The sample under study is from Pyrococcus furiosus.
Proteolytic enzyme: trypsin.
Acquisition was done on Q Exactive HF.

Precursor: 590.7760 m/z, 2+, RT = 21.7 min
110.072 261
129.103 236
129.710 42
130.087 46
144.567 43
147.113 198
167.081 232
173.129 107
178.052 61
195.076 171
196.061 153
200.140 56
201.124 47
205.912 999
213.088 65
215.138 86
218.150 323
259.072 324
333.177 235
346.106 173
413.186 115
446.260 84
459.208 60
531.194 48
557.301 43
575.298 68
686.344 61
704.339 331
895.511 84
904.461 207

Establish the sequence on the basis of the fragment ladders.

The precursor at m/z 590.7760 with charge 2+ has a neutral mass of 1179.537 Da.

Here is the y series, read from the C-terminus and starting from water plus a proton (19.018):
y1 147.113: +128.095 = K
y2 218.150: +71.037 = A
y3 333.177: +115.027 = D
y4 446.260: +113.083 = L/I
y5 575.298: +129.038 = E
y6 704.339: +129.041 = E
y8 904.461: +200.122 = perhaps L/I + S, or T + V (order unknown)
Delta (MH+ - last y): 276.08 = perhaps E + M(+15.99) (order unknown)

The steps fix <276.08><200.122>EELDAK, where a mass stands for residues that they leave open. Mass does not tell L from I, so L stands for either.

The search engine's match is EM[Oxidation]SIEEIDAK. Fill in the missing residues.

EM[Oxidation] weighs 276.078, for the gap of 276.08.
SI weighs 200.116, for the gap of 200.122.
Its calculated mass is 1179.533 Da, and the precursor gives 1179.537.

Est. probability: 0.99
Peaks accounted for: 147.11 -> y1 | 218.15 -> y2 | 333.18 -> y3 | 446.26 -> y4 | 575.30 -> y5 | 704.34 -> y6 | 904.46 -> y8 | 129.10 -> y1-H2O | 130.09 -> y1-NH3 | 200.14 -> y2-H2O | 201.12 -> y2-NH3 | 557.30 -> y5-H2O | 686.34 -> y6-H2O | 213.09 -> b2-CH4SO | 259.07 -> b2-H2O | 346.11 -> b3-H2O | 459.21 -> internal SIEE